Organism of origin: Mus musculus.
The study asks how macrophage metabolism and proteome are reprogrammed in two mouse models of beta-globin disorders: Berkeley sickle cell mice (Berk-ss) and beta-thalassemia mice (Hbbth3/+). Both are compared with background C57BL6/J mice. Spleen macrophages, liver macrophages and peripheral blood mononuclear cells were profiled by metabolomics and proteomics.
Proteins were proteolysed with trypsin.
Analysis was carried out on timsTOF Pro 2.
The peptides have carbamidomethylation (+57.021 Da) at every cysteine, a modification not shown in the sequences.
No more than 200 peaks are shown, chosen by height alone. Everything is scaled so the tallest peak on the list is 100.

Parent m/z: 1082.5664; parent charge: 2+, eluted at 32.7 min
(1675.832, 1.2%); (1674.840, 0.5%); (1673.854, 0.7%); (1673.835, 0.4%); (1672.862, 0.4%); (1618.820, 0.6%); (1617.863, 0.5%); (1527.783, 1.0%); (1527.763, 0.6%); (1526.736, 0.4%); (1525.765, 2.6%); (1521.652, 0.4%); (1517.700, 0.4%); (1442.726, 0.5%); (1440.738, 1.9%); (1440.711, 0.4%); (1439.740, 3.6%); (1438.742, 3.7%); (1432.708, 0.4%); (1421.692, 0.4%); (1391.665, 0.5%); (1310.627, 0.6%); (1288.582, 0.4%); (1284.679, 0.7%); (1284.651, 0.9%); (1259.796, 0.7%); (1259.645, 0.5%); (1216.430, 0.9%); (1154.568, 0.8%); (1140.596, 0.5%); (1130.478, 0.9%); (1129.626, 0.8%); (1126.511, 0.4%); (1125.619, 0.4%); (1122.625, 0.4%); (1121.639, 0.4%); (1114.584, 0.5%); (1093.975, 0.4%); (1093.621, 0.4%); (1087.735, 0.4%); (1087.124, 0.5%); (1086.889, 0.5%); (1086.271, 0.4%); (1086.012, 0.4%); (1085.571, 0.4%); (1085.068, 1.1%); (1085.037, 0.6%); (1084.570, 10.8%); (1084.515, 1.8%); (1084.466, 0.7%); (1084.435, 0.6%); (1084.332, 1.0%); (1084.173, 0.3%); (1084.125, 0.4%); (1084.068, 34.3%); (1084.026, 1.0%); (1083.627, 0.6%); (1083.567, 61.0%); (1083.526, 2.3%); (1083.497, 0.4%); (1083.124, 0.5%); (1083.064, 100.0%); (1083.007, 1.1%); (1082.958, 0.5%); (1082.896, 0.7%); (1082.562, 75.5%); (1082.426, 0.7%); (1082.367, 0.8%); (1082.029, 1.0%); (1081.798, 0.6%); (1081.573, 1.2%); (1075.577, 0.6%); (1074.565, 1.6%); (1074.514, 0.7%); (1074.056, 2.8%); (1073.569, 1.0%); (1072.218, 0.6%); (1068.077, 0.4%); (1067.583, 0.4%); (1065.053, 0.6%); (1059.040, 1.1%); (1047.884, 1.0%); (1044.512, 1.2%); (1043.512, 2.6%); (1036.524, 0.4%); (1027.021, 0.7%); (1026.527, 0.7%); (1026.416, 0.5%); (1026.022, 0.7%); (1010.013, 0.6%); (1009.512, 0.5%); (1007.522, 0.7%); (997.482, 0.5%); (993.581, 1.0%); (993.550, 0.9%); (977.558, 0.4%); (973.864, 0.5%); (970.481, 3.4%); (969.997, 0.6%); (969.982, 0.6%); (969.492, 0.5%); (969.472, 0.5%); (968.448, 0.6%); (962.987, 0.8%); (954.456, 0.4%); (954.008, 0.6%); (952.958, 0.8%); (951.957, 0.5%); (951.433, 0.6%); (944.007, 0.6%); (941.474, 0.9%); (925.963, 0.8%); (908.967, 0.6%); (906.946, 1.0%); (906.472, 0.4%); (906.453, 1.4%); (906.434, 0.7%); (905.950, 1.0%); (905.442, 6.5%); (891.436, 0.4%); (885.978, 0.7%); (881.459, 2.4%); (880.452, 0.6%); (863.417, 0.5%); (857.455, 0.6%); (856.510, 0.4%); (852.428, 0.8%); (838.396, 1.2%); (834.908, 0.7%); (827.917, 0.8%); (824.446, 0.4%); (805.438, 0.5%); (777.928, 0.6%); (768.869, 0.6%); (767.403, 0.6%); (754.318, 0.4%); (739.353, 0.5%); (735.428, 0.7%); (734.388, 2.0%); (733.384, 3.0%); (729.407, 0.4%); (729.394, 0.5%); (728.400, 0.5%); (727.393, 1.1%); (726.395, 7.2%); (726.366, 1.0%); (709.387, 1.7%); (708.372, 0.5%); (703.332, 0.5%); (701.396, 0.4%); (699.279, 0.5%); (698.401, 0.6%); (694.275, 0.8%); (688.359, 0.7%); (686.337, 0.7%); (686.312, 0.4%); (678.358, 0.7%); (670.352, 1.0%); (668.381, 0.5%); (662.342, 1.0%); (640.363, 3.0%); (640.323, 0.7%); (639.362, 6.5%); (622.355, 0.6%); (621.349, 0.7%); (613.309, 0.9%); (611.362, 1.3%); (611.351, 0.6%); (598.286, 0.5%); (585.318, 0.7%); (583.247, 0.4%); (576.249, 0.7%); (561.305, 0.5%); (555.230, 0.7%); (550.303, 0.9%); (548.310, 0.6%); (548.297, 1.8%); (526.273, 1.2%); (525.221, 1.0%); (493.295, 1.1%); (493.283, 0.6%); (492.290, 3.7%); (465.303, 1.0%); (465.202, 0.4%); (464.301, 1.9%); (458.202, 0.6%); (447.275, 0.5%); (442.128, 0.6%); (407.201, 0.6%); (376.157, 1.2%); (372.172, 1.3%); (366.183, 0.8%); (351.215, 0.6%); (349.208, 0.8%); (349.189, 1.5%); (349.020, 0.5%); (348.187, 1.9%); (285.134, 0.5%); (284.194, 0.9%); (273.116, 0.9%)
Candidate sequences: {"IIGAHFSPGLQYFGQSLSGGK": 0.99}
Monoisotopic mass: 2163.1113 Da; Mass error: +3.2 ppm; Intensity explained: 34%; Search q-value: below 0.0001; Measured neutral mass: 2163.118 Da; Order taken from the database: P8-G9, G14-Q15, S18-G20
What each peak is:
348.187	y4
548.310	y6
733.384	y8
1043.512	y10
1284.651	y12
1438.742	y14
1525.765	y15
1672.862	y16
905.442	y17++
969.472	y19++
1026.022	y20++
284.194	b3
492.290	b5
639.362	b6
726.395	b7
880.452	b9
993.550	b10
561.305	b11++
1284.679	b12
852.428	b16++
908.967	b17++
1009.512	b20++
863.417	y9-NH3
1154.568	y11-NH3
662.342	y13-H2O++
1421.692	y14-NH3
827.917	y16-H2O++
621.349	b6-H2O
708.372	b7-H2O
805.438	b8-H2O
464.301	a5
611.362	a6
698.401	a7
1073.569	precursor-H2O++
1074.056	precursor-NH3++
1082.562	precursor++
273.116	int GQS
285.134	int HF
465.303	a5 isotope
493.295	b5 isotope
640.363	b6 isotope
727.393	b7 isotope
728.400	b7 2nd isotope
729.407	b7 3rd isotope
734.388	y8 isotope
905.950	y17++ isotope
906.453	y17++ 2nd isotope
969.982	y19++ isotope
1010.013	b20++ isotope
1026.527	y20++ isotope
1027.021	y20++ 2nd isotope
1044.512	y10 isotope
1074.565	precursor-NH3++ isotope
1439.740	y14 isotope
1440.738	y14 2nd isotope
1673.854	y16 isotope